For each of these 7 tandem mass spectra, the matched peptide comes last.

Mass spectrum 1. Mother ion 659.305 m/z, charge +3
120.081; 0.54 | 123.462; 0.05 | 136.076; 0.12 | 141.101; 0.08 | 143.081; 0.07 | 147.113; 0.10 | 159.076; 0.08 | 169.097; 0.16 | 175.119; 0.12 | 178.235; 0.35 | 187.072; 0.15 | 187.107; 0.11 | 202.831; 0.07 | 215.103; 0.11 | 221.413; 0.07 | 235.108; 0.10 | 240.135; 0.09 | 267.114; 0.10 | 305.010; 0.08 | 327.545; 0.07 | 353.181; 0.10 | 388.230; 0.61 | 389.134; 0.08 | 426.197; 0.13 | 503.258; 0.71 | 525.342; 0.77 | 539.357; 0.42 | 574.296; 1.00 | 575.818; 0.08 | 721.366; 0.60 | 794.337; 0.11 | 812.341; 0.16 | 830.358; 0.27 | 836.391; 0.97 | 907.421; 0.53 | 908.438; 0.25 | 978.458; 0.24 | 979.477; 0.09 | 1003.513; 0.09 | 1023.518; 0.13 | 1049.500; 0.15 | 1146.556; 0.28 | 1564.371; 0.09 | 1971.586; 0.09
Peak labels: 120.081 imm F, 141.101 AP-CO internal, 143.081 AA internal, 159.076 a2+, 169.097 AP internal, 175.119 y1+, 187.072 b2+, 240.135 APA internal, 388.230 y4+, 389.134 b4+, 426.197 PAAAD internal, 503.258 y5+, 574.296 y6+, 721.366 y7+, 812.341 b9-H2O+, 830.358 b9+, 836.391 y8+, 907.421 y9+, 978.458 y10+, 1049.500 y11+, 1146.556 y12+
Candidate sequences:
1. ADDSPTATAPAAADFADAAAR (0.99)

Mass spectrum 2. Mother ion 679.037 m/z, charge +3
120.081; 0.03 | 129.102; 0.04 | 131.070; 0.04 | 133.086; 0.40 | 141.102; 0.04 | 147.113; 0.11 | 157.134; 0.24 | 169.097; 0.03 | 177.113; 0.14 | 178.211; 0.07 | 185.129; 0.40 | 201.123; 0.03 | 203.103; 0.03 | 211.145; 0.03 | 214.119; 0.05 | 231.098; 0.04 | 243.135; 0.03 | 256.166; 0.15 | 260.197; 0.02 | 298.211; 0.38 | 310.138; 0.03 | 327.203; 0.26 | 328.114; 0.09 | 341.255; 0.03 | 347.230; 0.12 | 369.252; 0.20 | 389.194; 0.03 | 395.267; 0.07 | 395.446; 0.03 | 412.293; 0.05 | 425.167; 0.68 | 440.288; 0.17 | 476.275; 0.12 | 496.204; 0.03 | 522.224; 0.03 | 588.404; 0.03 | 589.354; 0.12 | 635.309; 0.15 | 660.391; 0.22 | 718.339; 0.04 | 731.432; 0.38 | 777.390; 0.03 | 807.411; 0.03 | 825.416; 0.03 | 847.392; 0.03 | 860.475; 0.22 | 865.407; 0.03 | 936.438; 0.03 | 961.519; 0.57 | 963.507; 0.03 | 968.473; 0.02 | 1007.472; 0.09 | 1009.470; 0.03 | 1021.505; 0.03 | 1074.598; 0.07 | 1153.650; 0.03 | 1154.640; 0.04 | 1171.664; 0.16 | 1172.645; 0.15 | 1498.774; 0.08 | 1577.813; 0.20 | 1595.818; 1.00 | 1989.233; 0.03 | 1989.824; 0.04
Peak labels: 129.102 y1-H2O+, 141.102 AP-CO internal, 147.113 y1+, 157.134 a2+, 169.097 AP internal, 185.129 b2+, 201.123 SL internal, 203.103 TE-CO internal, 211.145 PL internal, 231.098 TE internal, 243.135 LE internal, 256.166 LAA internal, 260.197 y2+, 298.211 b3+, 310.138 PPD internal, 328.114 PDD internal, 341.255 a4+, 347.230 y3+, 369.252 b4+, 412.293 a5+, 425.167 PPDD internal, 440.288 b5+, 476.275 y4+, 522.224 PPDDP internal, 589.354 y5+, 635.309 PPDDPL internal, 660.391 y6+, 731.432 y7+, 825.416 y16-NH3++, 860.475 y8+, 961.519 y9+, 1074.598 b11+, 1153.650 y11-H2O+, 1154.640 y11-NH3+, 1171.664 y11+, 1498.774 y14+, 1577.813 y15-H2O+, 1595.818 y15+
Candidate sequences:
1. ALLAAPPDDPLTEAALESLK (0.99)

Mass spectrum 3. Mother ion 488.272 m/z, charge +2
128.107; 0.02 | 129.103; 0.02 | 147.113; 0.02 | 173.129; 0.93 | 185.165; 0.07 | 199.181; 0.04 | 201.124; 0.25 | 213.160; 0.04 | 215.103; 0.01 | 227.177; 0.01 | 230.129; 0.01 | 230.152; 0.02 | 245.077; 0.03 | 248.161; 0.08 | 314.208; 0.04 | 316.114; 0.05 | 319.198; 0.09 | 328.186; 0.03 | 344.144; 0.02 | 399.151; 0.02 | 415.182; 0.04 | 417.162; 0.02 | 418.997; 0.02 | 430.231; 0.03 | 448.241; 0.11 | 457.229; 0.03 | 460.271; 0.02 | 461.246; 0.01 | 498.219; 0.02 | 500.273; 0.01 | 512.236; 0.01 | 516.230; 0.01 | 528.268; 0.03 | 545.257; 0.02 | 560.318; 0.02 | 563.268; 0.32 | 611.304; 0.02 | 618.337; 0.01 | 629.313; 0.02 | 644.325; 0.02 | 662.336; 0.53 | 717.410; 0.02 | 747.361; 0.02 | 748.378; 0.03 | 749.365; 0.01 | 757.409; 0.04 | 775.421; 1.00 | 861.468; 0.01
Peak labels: 129.103 y1-H2O+, 147.113 y1+, 173.129 a2+, 185.165 IV-CO internal, 199.181 II-CO internal, 201.124 b2+, 213.160 IV internal, 215.103 VD internal, 227.177 II internal, 230.152 y2-H2O+, 245.077 DE internal, 248.161 y2+, 314.208 b3+, 316.114 DEA internal, 319.198 y3+, 328.186 IVD internal, 344.144 VDE internal, 415.182 VDEA internal, 417.162 DEAT internal, 430.231 y4-H2O+, 448.241 y4+, 457.229 IVDE internal, 545.257 y5-H2O+, 563.268 y5+, 644.325 y6-H2O+, 662.336 y6+, 757.409 y7-H2O+, 775.421 y7+
Candidate sequences:
1. SIIVDEATK (0.99)

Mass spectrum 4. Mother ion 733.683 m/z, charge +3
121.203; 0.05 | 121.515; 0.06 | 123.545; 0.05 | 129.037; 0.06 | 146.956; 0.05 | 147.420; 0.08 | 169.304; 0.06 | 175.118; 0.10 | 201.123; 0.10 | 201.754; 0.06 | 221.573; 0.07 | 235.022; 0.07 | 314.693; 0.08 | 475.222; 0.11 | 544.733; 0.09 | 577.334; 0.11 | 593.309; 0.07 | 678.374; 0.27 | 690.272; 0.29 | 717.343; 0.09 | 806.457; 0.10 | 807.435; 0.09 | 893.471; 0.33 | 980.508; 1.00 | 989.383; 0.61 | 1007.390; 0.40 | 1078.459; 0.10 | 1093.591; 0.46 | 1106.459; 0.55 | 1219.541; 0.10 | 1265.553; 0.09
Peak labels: 175.118 y1+, 201.123 TV internal, 544.733 b10-H2O++, 577.334 y5+, 678.374 y6+, 690.272 b6+, 893.471 y8+, 980.508 y9+, 989.383 b9-H2O+, 1007.390 b9+, 1078.459 a10+, 1093.591 y10+, 1106.459 b10+, 1219.541 b11+
Candidate sequences:
1. RDESSDESTVISSQTSTLTR (0.90)

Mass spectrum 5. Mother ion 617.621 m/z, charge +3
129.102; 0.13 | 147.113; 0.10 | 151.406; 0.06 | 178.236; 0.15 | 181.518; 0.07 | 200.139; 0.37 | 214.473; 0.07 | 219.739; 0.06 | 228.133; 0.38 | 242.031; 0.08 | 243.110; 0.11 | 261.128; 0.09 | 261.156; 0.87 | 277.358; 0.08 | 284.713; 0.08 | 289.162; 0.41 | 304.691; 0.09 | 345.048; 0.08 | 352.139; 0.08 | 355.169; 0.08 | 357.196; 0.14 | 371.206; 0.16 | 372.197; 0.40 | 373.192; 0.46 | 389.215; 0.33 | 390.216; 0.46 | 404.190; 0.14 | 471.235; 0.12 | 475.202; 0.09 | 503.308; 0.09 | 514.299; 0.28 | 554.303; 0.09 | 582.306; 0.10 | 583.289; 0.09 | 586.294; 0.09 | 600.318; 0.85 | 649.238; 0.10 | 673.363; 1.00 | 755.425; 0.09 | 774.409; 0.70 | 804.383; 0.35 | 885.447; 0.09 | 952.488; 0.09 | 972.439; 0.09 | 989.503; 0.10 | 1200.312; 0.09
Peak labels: 200.139 a2+, 228.133 b2+, 289.162 y2+, 404.190 y3+, 649.238 b5+, 673.363 y6+, 774.409 y7+, 885.447 y8-NH3+, 989.503 y9+
Candidate sequences:
1. INM(+15.99)NC(+57.02)VNSQTGLVDNR (0.90)

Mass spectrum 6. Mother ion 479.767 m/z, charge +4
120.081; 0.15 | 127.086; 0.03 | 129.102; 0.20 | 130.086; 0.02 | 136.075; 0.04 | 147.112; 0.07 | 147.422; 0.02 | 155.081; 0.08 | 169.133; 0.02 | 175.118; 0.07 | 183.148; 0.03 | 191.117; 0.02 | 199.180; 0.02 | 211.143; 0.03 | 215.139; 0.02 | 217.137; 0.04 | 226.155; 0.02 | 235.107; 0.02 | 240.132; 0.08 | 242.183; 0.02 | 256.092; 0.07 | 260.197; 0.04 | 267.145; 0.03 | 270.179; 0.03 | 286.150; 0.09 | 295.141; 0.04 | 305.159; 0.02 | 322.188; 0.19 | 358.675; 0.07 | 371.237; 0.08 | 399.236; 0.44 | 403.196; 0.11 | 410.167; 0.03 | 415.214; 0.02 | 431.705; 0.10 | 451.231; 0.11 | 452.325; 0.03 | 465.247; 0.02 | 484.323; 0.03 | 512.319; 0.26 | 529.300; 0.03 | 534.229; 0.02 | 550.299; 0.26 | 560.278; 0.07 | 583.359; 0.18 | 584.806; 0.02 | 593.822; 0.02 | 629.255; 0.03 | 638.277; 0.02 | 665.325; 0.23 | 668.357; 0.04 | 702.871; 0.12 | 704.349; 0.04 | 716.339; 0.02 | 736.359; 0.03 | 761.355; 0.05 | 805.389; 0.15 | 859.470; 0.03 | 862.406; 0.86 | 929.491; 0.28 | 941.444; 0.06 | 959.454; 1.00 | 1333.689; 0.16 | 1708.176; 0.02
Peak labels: 120.081 imm F, 129.102 y1-H2O+, 130.086 y1-NH3+, 147.112 y1+, 191.117 b3-H2O++, 260.197 y2+, 286.150 b2+, 371.237 a3+, 399.236 b3+, 465.247 y8++, 484.323 a4+, 512.319 b4+, 529.300 y9++, 583.359 b5+, 584.806 y10-H2O++, 593.822 y10++, 702.871 y12++, 704.349 y6+, 859.470 b7+, 929.491 y8+, 1333.689 y11+
Candidate sequences:
1. RELLAFEKPKDEAELK (0.99)

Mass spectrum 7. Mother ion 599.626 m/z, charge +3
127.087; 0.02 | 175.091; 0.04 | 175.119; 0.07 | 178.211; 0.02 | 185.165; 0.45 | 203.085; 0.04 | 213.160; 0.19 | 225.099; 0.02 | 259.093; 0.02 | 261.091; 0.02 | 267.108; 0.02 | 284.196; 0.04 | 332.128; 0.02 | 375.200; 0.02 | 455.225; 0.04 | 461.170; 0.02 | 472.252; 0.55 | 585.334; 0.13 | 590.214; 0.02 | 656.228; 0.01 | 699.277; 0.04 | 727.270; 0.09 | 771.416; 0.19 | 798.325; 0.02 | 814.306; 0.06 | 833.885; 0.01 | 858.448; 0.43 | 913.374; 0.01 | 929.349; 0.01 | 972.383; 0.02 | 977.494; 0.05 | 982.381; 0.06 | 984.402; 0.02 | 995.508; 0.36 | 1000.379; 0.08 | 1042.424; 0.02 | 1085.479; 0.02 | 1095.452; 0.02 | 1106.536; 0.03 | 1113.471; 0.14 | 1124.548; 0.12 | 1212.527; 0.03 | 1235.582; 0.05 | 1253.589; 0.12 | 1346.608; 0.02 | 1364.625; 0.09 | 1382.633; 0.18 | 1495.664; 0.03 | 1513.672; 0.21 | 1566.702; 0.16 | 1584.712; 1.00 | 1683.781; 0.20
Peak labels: 175.091 AM-CO internal, 175.119 y1+, 185.165 a2+, 203.085 AM internal, 213.160 b2+, 225.099 HS internal, 259.093 EE internal, 261.091 ME internal, 267.108 EH internal, 284.196 b3+, 332.128 AME internal, 375.200 y3+, 455.225 y4-NH3+, 461.170 AMEE internal, 472.252 y4+, 585.334 y5+, 771.416 y6+, 833.885 y14-NH3++, 858.448 y7+, 977.494 y8-H2O+, 995.508 y8+, 1106.536 y9-H2O+, 1124.548 y9+, 1212.527 b10+, 1235.582 y10-H2O+, 1253.589 y10+, 1364.625 y11-H2O+, 1382.633 y11+, 1495.664 y12-H2O+, 1513.672 y12+, 1566.702 y13-H2O+, 1584.712 y13+, 1683.781 y14+
Candidate sequences:
1. IVAMEEEHSWIPAER (0.99)

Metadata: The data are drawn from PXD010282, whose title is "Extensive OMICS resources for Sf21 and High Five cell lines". The study covers Spodoptera frugiperda and Trichoplusia ni. Proteolysis was carried out with trypsin. The peak lists were processed by MaxQuant, which moves fragments of known charge to their 1+ m/z.